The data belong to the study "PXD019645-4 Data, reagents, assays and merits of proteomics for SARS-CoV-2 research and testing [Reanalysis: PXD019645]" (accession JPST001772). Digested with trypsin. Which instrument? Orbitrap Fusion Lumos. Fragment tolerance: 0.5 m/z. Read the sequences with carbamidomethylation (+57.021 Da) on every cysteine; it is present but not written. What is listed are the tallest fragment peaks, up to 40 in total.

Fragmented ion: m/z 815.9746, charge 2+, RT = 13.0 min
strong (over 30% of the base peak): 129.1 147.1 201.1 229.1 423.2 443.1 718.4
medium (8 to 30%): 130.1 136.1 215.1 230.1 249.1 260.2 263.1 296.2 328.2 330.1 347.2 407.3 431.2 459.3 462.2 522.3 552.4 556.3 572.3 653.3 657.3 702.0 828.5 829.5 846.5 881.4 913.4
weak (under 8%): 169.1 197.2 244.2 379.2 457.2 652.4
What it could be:
* DLVDITKQPVVYLK, 0.99
Elemental formula: C76H127N17O22
Calculated mass: 1629.9342 Da
Matched intensity: 73%
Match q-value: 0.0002
Residues the ladder does not order: D1-L2, P9-V10
Annotation: y1 at 147.1; y2 at 260.2; y3 at 423.2; y4 at 522.3; y6 at 718.4; y7 at 846.5; y11^2 at 652.4; y12^2 at 702.0; b2 at 229.1; b3 at 328.2; b4 at 443.1; b5 at 556.3; b6 at 657.3; b8 at 913.4; b8^2 at 457.2; y1-H2O at 129.1; y7-NH3 at 829.5; a2 at 201.1; immonium Y at 136.1